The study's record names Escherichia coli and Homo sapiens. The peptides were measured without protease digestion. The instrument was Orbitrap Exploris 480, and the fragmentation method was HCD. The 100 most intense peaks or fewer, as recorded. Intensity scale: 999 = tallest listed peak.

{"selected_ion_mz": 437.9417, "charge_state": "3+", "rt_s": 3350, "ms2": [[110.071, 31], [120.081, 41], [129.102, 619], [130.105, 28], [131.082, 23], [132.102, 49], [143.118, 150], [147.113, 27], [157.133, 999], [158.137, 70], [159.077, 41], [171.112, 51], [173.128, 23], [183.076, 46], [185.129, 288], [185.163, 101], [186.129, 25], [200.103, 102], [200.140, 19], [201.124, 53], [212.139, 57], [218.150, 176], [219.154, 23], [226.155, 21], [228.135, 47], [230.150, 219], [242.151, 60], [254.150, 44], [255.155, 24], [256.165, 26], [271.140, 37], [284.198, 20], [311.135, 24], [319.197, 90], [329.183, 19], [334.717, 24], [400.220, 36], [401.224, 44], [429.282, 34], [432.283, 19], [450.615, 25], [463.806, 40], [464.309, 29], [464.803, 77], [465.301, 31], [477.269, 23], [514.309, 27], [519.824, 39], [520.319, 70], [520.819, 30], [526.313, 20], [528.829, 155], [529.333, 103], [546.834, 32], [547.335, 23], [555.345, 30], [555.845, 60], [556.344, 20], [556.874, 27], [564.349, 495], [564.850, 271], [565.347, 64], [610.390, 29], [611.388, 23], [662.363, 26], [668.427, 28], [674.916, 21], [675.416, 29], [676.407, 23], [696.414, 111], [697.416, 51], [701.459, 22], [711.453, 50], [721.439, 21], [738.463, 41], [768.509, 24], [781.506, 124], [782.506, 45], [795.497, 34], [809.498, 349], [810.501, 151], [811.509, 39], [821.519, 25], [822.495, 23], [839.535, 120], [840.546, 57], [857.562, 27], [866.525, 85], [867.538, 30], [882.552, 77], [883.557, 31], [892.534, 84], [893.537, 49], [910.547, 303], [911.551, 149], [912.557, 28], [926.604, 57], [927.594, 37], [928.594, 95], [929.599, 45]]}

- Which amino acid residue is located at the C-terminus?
  Alanine, written A.

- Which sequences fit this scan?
  1. AIAQAVRGLITKA (confidence 99%)

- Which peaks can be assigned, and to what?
  internal-AV-CO 143.118
a_2 157.133
a_2+i 158.137
internal-AV 171.112
b_2 185.129
internal-AQ 200.103
y_2-H2O 200.140
y_2-NH3 201.124
internal-TK-H2O 212.139
y_2 218.150
y_2+i 219.154
internal-TK 230.150
b_3 256.165
internal-AQA 271.140
internal-GLI 284.198
y_3 319.197
y_8²⁺ 429.282
y_4 432.283
y_9²⁺ 464.803
y_9²⁺+i 465.301
y_10-H2O²⁺ 519.824
y_10-NH3²⁺ 520.319
y_10-NH3²⁺+i 520.819
y_10²⁺ 528.829
y_10²⁺+i 529.333
y_11-H2O²⁺ 555.345
y_11²⁺ 564.349
y_11²⁺+i 564.850
y_11²⁺+2i 565.347
y_8-H2O 839.535
y_8-H2O+i 840.546
y_8 857.562
y_9 928.594
y_9+i 929.599